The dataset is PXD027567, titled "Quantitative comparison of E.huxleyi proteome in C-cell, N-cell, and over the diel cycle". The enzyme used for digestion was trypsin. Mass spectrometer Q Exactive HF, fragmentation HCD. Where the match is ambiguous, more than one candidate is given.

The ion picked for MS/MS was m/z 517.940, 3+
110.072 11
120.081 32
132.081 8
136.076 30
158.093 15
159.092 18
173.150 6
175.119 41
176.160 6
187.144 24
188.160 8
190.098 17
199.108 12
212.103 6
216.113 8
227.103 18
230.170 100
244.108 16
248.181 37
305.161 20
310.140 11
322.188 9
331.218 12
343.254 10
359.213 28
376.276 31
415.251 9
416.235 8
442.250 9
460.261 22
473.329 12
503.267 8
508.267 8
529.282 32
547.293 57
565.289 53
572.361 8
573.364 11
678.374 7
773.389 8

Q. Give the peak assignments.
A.
230.170 → cleaved tag
547.293 → b3
565.289 → y4
175.119 → y1
120.081 → Imm-F
529.282 → b3-H2O
359.213 → b1
460.261 → b2
305.161 → y2-NH3
227.103 → int PE
159.092 → Imm-W
244.108 → int GW
158.093 → y1-NH3
331.218 → a1
199.108 → int PE-CO
442.250 → b2-H2O
322.188 → y2
508.267 → y3
216.113 → int GW-CO
773.389 → b5
503.267 → y8²⁺
678.374 → y5

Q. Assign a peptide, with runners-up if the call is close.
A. (+229.16)-ETSPETIGWFR
How sure: confident

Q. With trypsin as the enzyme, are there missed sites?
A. None.

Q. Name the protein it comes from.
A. Light harvesting protein (Lhcf21_1, R1CGG7), residues 46 to 56.

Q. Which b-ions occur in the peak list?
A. b1, b2, b3 and b5.